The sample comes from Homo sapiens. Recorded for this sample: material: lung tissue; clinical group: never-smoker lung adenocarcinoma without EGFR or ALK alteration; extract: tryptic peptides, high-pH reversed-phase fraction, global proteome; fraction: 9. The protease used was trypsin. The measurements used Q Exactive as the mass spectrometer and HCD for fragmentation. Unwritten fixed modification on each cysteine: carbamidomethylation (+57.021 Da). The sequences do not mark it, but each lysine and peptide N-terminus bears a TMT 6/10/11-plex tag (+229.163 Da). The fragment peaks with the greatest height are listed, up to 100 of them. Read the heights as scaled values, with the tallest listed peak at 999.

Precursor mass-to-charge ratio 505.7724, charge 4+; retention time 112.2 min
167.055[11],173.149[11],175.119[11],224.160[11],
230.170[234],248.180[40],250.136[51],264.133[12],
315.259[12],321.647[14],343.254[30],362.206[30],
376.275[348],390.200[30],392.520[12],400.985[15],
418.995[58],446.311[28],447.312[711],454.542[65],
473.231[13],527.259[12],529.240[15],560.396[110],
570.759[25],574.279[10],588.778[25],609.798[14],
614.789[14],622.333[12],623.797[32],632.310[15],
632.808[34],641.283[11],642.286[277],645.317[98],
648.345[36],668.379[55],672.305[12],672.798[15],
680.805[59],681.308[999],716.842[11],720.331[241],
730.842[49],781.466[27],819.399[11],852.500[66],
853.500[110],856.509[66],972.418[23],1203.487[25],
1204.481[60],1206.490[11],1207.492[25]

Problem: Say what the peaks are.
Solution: 681.308 [b9++] | 447.312 [y2] | 376.275 [y1] | 642.286 [b3] | 230.170 [whole tag] | 560.396 [y3] | 454.542 [b9+++] | 730.842 [b10++] | 623.797 [b8++] | 362.206 [a1] | 390.200 [b1] | 529.240 [b6-NH3++] | 672.798 [b9-NH3++] | 321.647 [b3++] | 614.789 [b8-H2O++] | 473.231 [b5++] | 264.133 [b2++] | 672.305 [b9-H2O++] | 392.520 [b7+++] | 527.259 [b2] | 224.160 [y2++]

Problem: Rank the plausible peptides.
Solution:
1) CHDFRETADVIAK	firm, 99%

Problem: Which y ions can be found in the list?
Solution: y1, y2 and y3.